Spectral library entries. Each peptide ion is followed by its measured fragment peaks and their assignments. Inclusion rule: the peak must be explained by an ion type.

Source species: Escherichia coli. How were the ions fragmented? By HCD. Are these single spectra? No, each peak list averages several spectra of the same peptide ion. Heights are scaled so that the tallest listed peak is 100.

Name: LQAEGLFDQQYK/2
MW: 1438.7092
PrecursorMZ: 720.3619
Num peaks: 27
101.071 21 imm Q
120.081 37 imm F
129.102 51 y1-H2O
130.086 20 y1-NH3
136.076 57 imm Y
143.118 12 internal GL-CO
147.113 39 y1
171.113 15 internal GL
183.077 11 internal AE-H2O
187.071 17 internal EG
200.103 32 internal QA
201.087 13 internal AE
214.155 10 a2
225.123 38 b2-NH3
242.150 100 b2
244.093 16 internal DQ
258.109 18 internal AEG
310.177 17 y2
313.187 30 b3
438.235 12 y3
549.267 20 y4-NH3
566.294 16 y4
681.320 20 y5
828.387 29 y6
998.494 28 y8
1127.538 15 y9
1198.574 37 y10
Estimated probability: 0.99

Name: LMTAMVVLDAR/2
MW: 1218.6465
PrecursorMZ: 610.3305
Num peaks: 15
86.098 100 imm L/I
104.054 11 imm M
175.120 14 y1
217.137 41 a2
246.158 36 y2
328.170 5 b3-H2O
346.181 6 b3
361.185 5 y3
399.208 6 b4-H2O
474.271 8 y4
573.339 21 y5
672.408 23 y6
803.449 24 y7
874.488 16 y8
975.528 39 y9
Estimated probability: 0.99